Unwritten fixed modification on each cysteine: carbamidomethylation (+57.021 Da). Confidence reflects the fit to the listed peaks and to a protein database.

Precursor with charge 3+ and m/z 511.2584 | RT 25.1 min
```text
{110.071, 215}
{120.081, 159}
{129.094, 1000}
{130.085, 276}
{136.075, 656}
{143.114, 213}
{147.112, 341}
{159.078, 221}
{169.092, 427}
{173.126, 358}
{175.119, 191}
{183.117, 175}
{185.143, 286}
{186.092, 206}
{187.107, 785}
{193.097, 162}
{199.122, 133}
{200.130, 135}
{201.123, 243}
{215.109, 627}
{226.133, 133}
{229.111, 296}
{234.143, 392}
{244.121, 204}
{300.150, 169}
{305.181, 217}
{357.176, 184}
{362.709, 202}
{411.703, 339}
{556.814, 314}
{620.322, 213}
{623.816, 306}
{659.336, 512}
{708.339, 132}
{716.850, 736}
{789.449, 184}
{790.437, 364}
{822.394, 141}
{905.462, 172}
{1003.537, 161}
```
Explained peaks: y1 +K = 147.112 | y2 +S = 234.143 | y3 +A = 305.181 | y7 = 789.449 | y9 +DV = 1003.537 | y11++ +NE = 623.816 | y12++ +A = 659.336 | y13++ +D = 716.850 | y1-NH3 = 130.085 | y4-NH3++ = 201.123 | y13-NH3++ = 708.339 | a2 = 187.107
Candidate sequences:
1. VDANEDVNKELASK	firm
PTMs: none | Formula: C63H106N18O26 | Precursor mass error: +0.5 ppm | Matched intensity: 35% | Bond coverage: 8 of 13 | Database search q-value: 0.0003 | Order taken from the database: N4-E5, D6-V7, N8-L11

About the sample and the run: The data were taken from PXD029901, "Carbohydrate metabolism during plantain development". Taxon: Musa AAB Group. Sample conditions: material: fruit pulp; extract: phenol extraction, ammonium acetate precipitation, tryptic digest. The protease here was trypsin. Recorded on Q Exactive.